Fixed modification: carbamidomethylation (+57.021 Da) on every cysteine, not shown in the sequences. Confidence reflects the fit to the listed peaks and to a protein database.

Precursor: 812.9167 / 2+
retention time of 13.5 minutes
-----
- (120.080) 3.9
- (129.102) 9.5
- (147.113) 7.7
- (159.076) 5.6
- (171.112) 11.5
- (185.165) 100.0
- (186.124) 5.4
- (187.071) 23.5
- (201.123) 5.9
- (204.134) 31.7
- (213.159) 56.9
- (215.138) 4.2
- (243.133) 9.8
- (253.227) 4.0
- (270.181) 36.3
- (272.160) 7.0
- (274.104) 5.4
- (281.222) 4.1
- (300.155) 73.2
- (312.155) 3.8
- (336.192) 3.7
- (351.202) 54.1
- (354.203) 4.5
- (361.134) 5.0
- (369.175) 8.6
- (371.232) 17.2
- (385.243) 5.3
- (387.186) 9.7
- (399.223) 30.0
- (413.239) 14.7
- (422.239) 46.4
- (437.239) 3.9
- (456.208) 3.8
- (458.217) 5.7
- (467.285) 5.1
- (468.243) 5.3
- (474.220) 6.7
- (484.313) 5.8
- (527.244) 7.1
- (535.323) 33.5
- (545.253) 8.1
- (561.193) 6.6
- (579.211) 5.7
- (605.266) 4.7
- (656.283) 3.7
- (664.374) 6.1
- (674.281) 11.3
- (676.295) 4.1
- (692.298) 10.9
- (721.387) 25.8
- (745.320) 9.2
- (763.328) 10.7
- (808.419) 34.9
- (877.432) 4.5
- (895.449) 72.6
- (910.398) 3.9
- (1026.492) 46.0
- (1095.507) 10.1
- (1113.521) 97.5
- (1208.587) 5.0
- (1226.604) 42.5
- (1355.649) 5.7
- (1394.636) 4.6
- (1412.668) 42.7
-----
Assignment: VLGELSMSSGELAFGK, 99%
Intensity explained: 84% | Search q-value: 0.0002 | Observed mass: 1623.819 Da
Annotation:
* 185.165 = a2
* 1113.521 = y11
* 300.155 = int(LGE)
* 895.449 = y9
* 213.159 = b2
* 351.202 = y3
* 422.239 = y4
* 1026.492 = y10
* 1412.668 = y14
* 1226.604 = y12
* 270.181 = b3
* 808.419 = y8
* 535.323 = y5
* 204.134 = y2
* 399.223 = b4
* 721.387 = y7
* 187.071 = int(GE)
* 413.239 = int(LGEL)
* 171.112 = int(LG)
* 1095.507 = y11-H2O
* 243.133 = int(EL)
* 387.186 = int(GELS)
* 129.102 = y1-H2O
* 147.113 = y1
* 201.123 = int(LS)
* 1355.649 = y13
* 159.076 = int(GE-CO)
* 186.124 = y2-H2O
* 274.104 = int(SGE)
* 1208.587 = y12-H2O
* 361.134 = int(SSGE)
* 877.432 = y9-H2O
* 215.138 = int(EL-CO)
* 120.080 = immonium F

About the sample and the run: The proteins were cleaved with trypsin. The data come from Orbitrap Fusion Lumos.